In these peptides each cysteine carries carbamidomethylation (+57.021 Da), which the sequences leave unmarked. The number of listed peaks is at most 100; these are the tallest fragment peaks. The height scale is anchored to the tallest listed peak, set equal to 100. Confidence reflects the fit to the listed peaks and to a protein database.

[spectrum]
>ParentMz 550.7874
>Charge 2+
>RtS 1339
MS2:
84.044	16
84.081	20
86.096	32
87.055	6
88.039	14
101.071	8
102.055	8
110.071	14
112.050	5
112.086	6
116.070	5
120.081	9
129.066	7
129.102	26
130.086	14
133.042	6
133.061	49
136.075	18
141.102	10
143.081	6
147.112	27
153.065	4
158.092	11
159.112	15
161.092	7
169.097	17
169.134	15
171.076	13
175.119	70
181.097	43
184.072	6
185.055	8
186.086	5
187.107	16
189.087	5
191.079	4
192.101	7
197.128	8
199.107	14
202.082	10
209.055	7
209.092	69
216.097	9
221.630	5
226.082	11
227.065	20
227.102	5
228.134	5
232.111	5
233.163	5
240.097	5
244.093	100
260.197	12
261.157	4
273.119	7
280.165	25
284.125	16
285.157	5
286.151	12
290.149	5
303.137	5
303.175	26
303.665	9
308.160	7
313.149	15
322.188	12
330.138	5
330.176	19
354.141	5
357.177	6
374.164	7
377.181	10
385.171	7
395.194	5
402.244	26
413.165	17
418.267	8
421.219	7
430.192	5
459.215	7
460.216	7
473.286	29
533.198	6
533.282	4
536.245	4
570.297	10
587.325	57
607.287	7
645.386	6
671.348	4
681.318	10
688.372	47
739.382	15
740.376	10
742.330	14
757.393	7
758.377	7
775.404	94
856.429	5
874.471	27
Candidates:
* EPVSTNAVQR | 0.99
Mods: none; Monoisotopic mass: 1099.5622 Da; Mass error: -1.8 ppm; Explained intensity: 40%; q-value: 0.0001; Protein's organism: Homo sapiens; Observed mass: 1099.560 Da; Order taken from the database: E1-P2
Ion assignments: 175.119 is y1 +R | 303.175 is y2 +Q | 402.244 is y3 +V | 473.286 is y4 +A | 587.325 is y5 +N | 688.372 is y6 +T | 775.404 is y7 +S | 874.471 is y8 +V | 227.102 is b2 +EP | 158.092 is y1-NH3 | 286.151 is y2-NH3 | 570.297 is y5-NH3 | 671.348 is y6-NH3 | 757.393 is y7-H2O | 758.377 is y7-NH3 | 209.092 is b2-H2O | 308.160 is b3-H2O | 395.194 is b4-H2O | 681.318 is b7-H2O | 102.055 is a1 | 199.107 is a2 | 285.157 is NAV internal | 374.164 is STNA internal | 84.044 is Imm-E-H2O | 87.055 is Imm-N | 101.071 is Imm-Q | 112.086 is Imm-R-NH3

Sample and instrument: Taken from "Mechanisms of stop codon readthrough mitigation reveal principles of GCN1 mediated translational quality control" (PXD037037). The study's record names Caenorhabditis elegans and Homo sapiens. Peptides were produced with trypsin as the protease. How were the spectra acquired? On Q Exactive HF, using HCD.